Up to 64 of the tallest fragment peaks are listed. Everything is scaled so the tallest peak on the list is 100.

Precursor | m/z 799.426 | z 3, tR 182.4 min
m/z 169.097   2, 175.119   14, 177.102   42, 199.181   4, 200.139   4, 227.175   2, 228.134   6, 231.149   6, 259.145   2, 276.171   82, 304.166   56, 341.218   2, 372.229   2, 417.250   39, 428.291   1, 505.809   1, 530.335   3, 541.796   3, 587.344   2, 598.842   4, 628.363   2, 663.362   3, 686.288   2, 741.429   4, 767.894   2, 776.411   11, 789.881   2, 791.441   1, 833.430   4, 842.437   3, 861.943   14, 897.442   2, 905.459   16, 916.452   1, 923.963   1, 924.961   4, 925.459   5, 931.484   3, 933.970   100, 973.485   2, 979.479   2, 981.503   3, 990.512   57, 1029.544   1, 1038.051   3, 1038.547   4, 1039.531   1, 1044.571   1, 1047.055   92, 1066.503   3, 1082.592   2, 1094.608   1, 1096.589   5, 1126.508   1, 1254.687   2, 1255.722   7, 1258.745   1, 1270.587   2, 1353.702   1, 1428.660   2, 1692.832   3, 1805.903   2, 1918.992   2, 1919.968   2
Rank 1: (+57.02)-FVLIGSGNPEEGELRPQLLDR - 85%
Molecular formula: C105H170N30O34 | Theoretical neutral mass: 2395.2496 Da | Matched intensity: 87% | Bond coverage: 13 of 20 | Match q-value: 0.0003 | Precursor neutral mass: 2395.256 Da | Order not shown by the fragments: P9-E10, G12-E13, L14-R15, P16-D20
Ion assignments: y1 at 175.119 | a1 at 177.102 | internal LI-28 at 199.181 | internal LI at 227.175 | a2 at 276.171 | b2 at 304.166 | b3 at 417.250 | y8(2+) at 505.809 | b4 at 530.335 | y10(2+) at 598.842 | y11(2+) at 663.362 | y6 at 741.429 | y13-17(2+) at 767.894 | y13(2+) at 776.411 | y14(2+) at 833.430 | y15(2+) at 861.943 | y16(2+) at 905.459 | y17-18(2+) at 924.961 | y17-17(2+) at 925.459 | y17(2+) at 933.970 | y18-18(2+) at 981.503 | y18(2+) at 990.512 | y19-18(2+) at 1038.051 | y19-17(2+) at 1038.547 | y19(2+) at 1047.055 | y20(2+) at 1096.589

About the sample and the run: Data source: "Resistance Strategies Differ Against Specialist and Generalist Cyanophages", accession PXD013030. Conditions of this sample: organism: Synechococcus; treatment: cyanophage infection. Proteolytic enzyme: trypsin. MS2 spectra: HCD, acquired on Q Exactive.